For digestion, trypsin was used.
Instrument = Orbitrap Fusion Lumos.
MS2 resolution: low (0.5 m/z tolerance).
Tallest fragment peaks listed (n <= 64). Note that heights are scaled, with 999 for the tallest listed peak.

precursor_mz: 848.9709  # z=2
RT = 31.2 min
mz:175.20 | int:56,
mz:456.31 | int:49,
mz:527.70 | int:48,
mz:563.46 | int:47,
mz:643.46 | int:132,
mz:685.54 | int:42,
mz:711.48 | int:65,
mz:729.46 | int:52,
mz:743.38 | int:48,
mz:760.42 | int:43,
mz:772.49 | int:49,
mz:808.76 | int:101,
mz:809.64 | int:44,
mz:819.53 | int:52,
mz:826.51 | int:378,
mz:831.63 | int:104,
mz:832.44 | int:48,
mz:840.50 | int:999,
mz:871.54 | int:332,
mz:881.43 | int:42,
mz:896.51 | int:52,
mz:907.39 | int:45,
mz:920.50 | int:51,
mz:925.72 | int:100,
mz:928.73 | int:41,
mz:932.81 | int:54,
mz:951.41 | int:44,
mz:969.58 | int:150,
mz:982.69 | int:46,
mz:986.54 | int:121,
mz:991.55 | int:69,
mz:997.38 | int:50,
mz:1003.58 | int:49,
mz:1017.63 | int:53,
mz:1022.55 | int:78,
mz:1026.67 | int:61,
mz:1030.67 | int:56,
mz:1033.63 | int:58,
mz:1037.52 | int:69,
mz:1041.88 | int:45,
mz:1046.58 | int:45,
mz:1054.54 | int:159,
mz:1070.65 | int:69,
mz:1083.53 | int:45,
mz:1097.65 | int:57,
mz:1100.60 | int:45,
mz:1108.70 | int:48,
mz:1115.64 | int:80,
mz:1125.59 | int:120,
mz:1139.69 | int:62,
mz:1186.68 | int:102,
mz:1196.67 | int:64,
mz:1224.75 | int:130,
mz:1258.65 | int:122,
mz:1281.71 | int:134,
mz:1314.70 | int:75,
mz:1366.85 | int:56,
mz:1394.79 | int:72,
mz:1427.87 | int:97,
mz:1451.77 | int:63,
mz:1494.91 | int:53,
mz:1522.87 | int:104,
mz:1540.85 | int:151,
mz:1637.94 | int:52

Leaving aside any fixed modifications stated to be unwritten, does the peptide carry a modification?
No reportable modification.

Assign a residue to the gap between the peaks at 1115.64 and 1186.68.
The residue mass of alanine (A) is 71.04, which matches the gap of 71.04.

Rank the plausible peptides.
RLLQAEDVEAVGLGAR, 0.99

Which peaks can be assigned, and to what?
175.20 (y1+ +R); 643.46 (y7+); 772.49 (y8+ +E); 871.54 (y9+ +V); 986.54 (y10+ +D); 1115.64 (y11+ +E); 1186.68 (y12+ +A); 1314.70 (y13+ +Q); 1427.87 (y14+ +L); 1540.85 (y15+ +L); 711.48 (b6+); 826.51 (b7+ +D); 925.72 (b8+ +V); 1054.54 (b9+ +E); 1125.59 (b10+ +A); 1224.75 (b11+ +V); 1281.71 (b12+ +G); 1394.79 (b13+ +L); 1451.77 (b14+ +G); 1522.87 (b15+ +A); 456.31 (y5-NH3+); 969.58 (y10-NH3+); 1037.52 (b9-NH3+); 1108.70 (b10-NH3+); 1026.67 (a9+); 1196.67 (a11+); 1366.85 (a13+); 1494.91 (a15+)

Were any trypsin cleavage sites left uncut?
1, namely after R1.

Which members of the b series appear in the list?
b6, b7, b8, b9, b10, b11, b12, b13, b14 and b15.

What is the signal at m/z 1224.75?
Peak at m/z 1224.75, assigned b11+: the first 11 residues (RLLQAEDVEAV), charge 1+.

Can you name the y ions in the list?
y1, y7, y8, y9, y10, y11, y12, y13, y14 and y15.